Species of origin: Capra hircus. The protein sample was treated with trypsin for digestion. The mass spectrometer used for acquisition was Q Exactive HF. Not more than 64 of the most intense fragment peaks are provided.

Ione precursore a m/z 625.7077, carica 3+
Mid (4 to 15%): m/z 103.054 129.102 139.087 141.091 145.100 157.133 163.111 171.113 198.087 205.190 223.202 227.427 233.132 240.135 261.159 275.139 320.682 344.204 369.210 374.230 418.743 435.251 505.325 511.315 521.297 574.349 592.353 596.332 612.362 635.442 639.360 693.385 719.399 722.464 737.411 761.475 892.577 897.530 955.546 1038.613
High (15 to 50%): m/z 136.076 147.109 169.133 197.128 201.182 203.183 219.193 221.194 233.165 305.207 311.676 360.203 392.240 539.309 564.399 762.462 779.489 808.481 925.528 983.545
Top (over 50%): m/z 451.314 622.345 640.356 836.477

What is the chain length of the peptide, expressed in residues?
12 residues in total.

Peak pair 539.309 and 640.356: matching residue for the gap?
Peak-to-peak difference 101.047; matches threonine (T), residue mass 101.048.

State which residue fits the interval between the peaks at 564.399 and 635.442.
Subtraction gives 71.043, which matches the residue mass of alanine (A) (71.037).

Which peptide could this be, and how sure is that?
[iTRAQ8plex]-SFTPVFLGSALK[iTRAQ8plex] [firm]

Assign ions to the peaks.
mz,ion
169.133,int PV-CO
171.113,int LG
197.128,int PV
233.165,int FL-CO
261.159,int FL
392.240,b1
451.314,y1
511.315,a2
521.297,b2-H2O
539.309,b2
564.399,y2
612.362,a3
622.345,b3-H2O
635.442,y3
640.356,b3
719.399,b4-H2O
722.464,y4
737.411,b4
761.475,y5-H2O
762.462,y5-NH3
779.489,y5
808.481,a5
836.477,b5
892.577,y6
955.546,a6
983.545,b6

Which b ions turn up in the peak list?
b1, b2, b3, b4, b5 and b6.

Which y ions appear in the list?
y1, y2, y3, y4, y5 and y6.